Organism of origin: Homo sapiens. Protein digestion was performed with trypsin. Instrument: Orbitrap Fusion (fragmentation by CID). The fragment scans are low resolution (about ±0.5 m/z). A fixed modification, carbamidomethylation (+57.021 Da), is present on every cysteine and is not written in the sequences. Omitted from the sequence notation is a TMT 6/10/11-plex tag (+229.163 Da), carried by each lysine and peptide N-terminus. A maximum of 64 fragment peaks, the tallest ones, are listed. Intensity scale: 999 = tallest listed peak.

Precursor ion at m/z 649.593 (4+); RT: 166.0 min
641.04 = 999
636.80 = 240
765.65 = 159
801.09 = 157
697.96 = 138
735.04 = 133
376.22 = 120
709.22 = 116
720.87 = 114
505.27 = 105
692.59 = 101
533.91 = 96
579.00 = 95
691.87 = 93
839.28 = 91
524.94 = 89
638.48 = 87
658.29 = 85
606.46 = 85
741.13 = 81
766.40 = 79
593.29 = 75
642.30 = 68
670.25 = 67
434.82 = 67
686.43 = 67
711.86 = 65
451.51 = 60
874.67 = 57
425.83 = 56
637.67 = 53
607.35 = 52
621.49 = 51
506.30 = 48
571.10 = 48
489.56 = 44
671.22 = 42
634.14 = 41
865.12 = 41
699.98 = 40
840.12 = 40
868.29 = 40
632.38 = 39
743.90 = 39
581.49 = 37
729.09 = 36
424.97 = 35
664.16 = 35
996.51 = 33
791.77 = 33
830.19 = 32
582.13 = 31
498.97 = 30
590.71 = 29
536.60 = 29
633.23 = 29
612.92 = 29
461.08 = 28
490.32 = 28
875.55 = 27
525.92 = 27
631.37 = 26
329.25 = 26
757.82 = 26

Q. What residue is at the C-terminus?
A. Lysine, K.

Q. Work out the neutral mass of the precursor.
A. With 1.00728 as the proton mass, (m/z − 1.00728) × 4 = 2594.343 Da.

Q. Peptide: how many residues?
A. It has 18 residues.

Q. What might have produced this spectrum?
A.
1. VPEDPTQCFLLFANQTEK (confidence 99%)

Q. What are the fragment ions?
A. b11 2+ = 765.65 | y1 = 376.22 | b10 2+ = 709.22 | y10 2+ = 720.87 | y2 = 505.27 | y7 2+ = 533.91 | b8 2+ = 579.00 | b12 2+ = 839.28 | y3 = 606.46 | b4 = 670.25 | y2 isotope = 506.30 | b6 = 868.29 | b7 = 996.51 | b1 = 329.25

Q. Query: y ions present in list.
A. y1, y2, y3, y7 and y10.

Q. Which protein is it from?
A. NADH-cytochrome b5 reductase 1 (CYB5R1, Q9UHQ9), residues 201 to 218.

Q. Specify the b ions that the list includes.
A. b1, b4, b6, b7, b8, b10, b11 and b12.